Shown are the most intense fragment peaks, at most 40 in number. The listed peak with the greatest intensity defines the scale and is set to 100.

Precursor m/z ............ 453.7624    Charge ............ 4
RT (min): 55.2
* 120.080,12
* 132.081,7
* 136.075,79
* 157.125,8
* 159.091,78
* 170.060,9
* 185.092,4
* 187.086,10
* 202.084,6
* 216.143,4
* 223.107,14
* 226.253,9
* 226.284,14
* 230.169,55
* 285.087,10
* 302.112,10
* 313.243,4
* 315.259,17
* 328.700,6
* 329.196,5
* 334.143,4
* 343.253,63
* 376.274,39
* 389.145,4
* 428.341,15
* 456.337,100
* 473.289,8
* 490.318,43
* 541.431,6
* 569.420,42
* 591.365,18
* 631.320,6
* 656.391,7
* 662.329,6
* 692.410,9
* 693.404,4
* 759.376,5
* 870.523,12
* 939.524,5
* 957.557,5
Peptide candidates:
* [+229.1629]-LIIWDSYTTNK[+229.1629] 99%
Modifications: a TMT 6/10/11-plex tag on the N-terminus and a TMT 6/10/11-plex tag on K11
Chemical formula: C79[13C]8H136N16[15N]2O23
Precursor error: -1.6 ppm
Cleavages seen: 9 of 10
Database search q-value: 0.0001
Fragment assignments:
* 120.080,12 [?]
* 132.081,7 [?]
* 136.075,79 [immonium Y]
* 157.125,8 [?]
* 159.091,78 [immonium W]
* 170.060,9 [?]
* 185.092,4 [?]
* 187.086,10 [?]
* 202.084,6 [?]
* 216.143,4 [?]
* 223.107,14 [?]
* 226.253,9 [?]
* 226.284,14 [?]
* 230.169,55 [cleaved tag]
* 285.087,10 [?]
* 302.112,10 [int WD]
* 313.243,4 [?]
* 315.259,17 [a1]
* 328.700,6 [?]
* 329.196,5 [?]
* 334.143,4 [?]
* 343.253,63 [b1]
* 376.274,39 [y1]
* 389.145,4 [int WDS]
* 428.341,15 [a2]
* 456.337,100 [b2]
* 473.289,8 [y2-NH3]
* 490.318,43 [y2]
* 541.431,6 [a3]
* 569.420,42 [b3]
* 591.365,18 [y3]
* 631.320,6 [?]
* 656.391,7 [?]
* 662.329,6 [?]
* 692.410,9 [y4]
* 693.404,4 [?]
* 759.376,5 [?]
* 870.523,12 [b5]
* 939.524,5 [?]
* 957.557,5 [b6]

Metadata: Species: Homo sapiens. Experimental condition: strain: SaOS-2; material: osteosarcoma cells; tmt mix: MST4 overexpression and empty vector control, three replicates each. Proteins were digested with trypsin. Precursors were fragmented using HCD; instrument: Orbitrap Fusion.